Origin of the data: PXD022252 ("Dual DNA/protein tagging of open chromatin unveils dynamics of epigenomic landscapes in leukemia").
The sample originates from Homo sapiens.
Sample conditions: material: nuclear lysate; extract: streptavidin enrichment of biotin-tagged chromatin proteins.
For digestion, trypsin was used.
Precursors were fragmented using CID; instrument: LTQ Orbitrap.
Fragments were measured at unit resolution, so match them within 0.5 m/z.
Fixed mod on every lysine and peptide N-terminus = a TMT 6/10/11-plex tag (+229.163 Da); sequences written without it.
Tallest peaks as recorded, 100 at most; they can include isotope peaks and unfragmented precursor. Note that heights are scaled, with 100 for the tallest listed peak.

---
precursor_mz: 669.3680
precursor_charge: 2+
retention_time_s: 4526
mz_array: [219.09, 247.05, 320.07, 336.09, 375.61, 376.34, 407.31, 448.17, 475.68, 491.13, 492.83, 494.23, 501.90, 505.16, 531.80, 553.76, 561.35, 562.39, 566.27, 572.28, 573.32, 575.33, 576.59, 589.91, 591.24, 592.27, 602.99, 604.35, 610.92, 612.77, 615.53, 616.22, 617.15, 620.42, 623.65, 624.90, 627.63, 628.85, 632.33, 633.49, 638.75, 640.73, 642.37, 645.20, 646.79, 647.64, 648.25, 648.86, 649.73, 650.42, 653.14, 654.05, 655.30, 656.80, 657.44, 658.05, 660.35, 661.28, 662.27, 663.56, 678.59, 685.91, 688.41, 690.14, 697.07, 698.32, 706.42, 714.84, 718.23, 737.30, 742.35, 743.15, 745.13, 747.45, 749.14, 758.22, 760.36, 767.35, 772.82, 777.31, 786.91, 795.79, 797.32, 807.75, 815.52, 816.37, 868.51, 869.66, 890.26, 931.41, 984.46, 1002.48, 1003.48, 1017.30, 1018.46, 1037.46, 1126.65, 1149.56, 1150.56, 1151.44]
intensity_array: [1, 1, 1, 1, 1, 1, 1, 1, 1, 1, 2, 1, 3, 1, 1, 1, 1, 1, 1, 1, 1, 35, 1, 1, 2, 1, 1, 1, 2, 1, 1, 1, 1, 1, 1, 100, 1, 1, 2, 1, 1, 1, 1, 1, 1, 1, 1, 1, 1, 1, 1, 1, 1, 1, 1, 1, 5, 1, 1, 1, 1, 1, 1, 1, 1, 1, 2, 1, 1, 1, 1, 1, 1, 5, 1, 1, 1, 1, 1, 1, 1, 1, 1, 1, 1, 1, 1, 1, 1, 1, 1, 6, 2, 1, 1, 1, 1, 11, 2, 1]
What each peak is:
y_6 591.24
b_4 632.33
b_5 747.45
b_8 1002.48
b_9 1149.56
prec-H2O 2+ 660.35
y_6 isotope 592.27
b_4 isotope 633.49
b_8 isotope 1003.48
b_9 isotope 1150.56
Possible identities: {"AFLADPSAFVA": "90%"}
PTMs: only the fixed ones; Error: -1.2 ppm; Matched intensity: 17%; Bonds covered: 4 of 10; Specificity: one end was not made by the enzyme